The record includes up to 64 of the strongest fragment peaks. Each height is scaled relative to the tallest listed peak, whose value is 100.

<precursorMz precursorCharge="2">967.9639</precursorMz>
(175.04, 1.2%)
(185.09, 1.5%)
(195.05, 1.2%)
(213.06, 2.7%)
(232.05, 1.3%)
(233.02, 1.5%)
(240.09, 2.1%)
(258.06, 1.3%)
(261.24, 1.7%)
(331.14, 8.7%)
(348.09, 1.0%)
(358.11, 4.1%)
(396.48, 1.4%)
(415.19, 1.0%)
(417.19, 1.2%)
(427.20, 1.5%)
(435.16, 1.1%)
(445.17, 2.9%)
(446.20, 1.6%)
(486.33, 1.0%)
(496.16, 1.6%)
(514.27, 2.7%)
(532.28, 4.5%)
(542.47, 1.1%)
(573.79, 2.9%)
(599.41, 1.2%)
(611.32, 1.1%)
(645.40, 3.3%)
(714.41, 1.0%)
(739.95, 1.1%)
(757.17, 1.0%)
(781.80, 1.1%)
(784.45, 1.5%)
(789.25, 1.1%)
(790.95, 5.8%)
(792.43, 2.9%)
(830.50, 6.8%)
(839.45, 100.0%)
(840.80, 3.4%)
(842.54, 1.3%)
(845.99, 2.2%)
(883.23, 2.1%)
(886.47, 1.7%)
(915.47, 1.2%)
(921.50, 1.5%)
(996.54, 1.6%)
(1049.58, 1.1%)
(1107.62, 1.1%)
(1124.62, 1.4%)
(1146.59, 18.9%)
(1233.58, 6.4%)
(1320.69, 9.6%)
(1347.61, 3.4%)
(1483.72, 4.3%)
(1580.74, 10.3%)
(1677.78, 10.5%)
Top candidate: [Carbamidomethyl]-LSPPYSSPQEFAQDVGR
Conf.: 85%
Modified residues: carbamidomethylation on the N-terminus | Calculated mass: 1933.9170 Da | Error: -1.9 ppm | Intensity explained: 75% | Bonds covered: 11 of 16 | From protein: Transcription intermediary factor 1-beta (TRIM28, Q13263) | Residues: 751-767 | Taxon: Homo sapiens | Order not shown by the fragments: Q9-E10, A12-D14, V15-R17
Annotated peaks:
| m/z | ion |
|---|---|
| 240.09 | b2-18 |
| 331.14 | y3 |
| 573.79 | y10^2 |
| 645.40 | y6 |
| 790.95 | y14^2 |
| 792.43 | y7 |
| 830.50 | y15-18^2 |
| 839.45 | y15^2 |
| 883.23 | y16^2 |
| 886.47 | b8 |
| 996.54 | b9-18 |
| 1146.59 | y10 |
| 1233.58 | y11 |
| 1320.69 | y12 |
| 1483.72 | y13 |
| 1580.74 | y14 |
| 1677.78 | y15 |

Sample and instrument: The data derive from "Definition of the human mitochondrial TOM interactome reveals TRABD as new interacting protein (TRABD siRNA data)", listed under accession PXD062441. Source species: Homo sapiens. Conditions of this sample: strain: HEK293 Flp-In T-REx; material: whole cell lysate; medium: SILAC DMEM high glucose with 10% dialyzed FBS; time: 72 h after siRNA transfection; silac mix: TRABD siRNA versus non-targeting siRNA. Protease: trypsin. Measured on Orbitrap Ascend (HCD). The fragment scans are low resolution (about ±0.5 m/z).